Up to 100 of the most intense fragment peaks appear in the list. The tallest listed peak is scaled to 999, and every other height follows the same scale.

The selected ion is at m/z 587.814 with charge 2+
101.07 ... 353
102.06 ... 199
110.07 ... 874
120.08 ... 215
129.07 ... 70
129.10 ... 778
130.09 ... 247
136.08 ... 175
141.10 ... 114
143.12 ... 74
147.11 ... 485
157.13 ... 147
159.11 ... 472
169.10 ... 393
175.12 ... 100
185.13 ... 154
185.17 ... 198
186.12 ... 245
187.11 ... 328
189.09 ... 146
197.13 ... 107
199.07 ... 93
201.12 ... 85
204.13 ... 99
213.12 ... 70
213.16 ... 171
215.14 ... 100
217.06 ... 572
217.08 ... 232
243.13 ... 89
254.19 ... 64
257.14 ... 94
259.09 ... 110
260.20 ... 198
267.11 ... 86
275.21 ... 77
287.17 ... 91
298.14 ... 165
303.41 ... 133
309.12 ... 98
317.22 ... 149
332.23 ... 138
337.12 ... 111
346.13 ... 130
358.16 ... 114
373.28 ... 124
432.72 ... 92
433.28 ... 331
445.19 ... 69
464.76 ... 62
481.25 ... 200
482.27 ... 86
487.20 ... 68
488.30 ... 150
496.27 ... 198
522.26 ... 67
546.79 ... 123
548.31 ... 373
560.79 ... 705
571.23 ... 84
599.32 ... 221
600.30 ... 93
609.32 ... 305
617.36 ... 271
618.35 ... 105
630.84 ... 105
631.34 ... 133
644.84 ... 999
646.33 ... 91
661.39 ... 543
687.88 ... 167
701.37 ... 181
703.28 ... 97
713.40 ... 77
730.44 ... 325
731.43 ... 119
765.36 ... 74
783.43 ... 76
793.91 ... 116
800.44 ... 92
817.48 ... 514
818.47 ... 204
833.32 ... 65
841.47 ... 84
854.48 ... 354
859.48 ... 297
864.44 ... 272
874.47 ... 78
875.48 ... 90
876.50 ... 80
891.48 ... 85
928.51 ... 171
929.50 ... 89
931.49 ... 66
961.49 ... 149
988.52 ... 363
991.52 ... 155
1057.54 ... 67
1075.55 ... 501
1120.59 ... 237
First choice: VSEEIEDIIK
Probability: 99%
Competing matches: none
Chemical formula: C51H87N11O20
Bonds covered: 9 of 9
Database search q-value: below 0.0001
Taxon: Homo sapiens
Assignments:
129.10  y1-H2O
1075.55  y9
147.11  y1
159.11  a2
169.10  b2-H2O
988.52  y8
187.11  b2
730.44  y6
859.48  y7
617.36  y5
130.09  y1-NH3
102.06  imm E
260.20  y2
298.14  b3-H2O
488.30  y4
346.13  internal SEE
373.28  y3
358.16  internal IED
841.47  y7-H2O
713.40  y6-NH3
445.19  b4
487.20  internal EIED
1057.54  y9-H2O
Probably mixed in: RLEAELAAHEPAIQGVLDTGKK [z=4] - y2 275.21, y3 332.23, y4 433.28, y5 548.31, b5 599.32, y6 661.39, b7 783.43, y8 817.48, b8 854.48, b9 991.52

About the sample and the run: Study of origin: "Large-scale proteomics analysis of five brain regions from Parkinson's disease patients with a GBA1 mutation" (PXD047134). The sample comes from Homo sapiens. Sample details: material: brain tissue; clinical group: idiopathic Parkinson's disease. The protein sample was treated with trypsin for digestion. The measurements used Q Exactive HF as the mass spectrometer and HCD for fragmentation.